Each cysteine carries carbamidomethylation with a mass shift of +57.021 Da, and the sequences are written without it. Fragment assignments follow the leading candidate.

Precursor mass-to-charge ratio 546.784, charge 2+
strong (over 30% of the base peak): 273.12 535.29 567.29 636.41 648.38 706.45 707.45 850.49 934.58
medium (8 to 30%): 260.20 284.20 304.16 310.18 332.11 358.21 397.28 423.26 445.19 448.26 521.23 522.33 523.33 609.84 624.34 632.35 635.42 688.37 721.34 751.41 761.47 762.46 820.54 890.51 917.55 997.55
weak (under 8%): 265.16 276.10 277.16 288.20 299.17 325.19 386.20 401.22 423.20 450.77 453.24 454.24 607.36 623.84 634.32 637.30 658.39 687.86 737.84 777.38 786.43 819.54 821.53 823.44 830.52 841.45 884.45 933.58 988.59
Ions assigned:
  648.38 y6
  535.29 y5
  332.11 b3
  890.51 y8
  260.20 y2
  448.26 y4
  445.19 b4
Peptide call: SDELLSGMLK
Conf.: 99%
Mods: none
Elemental formula: C46H81N11O17S
Calculated mass: 1091.5533 Da
Backbone bonds with an ion: 6 of 9
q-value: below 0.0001
Measured neutral mass: 1091.553 Da
Order taken from the database: S1-D2, G7-M8, L9-K10

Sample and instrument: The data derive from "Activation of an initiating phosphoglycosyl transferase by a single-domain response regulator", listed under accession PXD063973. Sample organism: Myxococcus xanthus DK 1622. Experimental condition: strain: DK1622 background; material: cells. The sample was digested using trypsin. Recorded with HCD fragmentation (instrument: Orbitrap Exploris 480).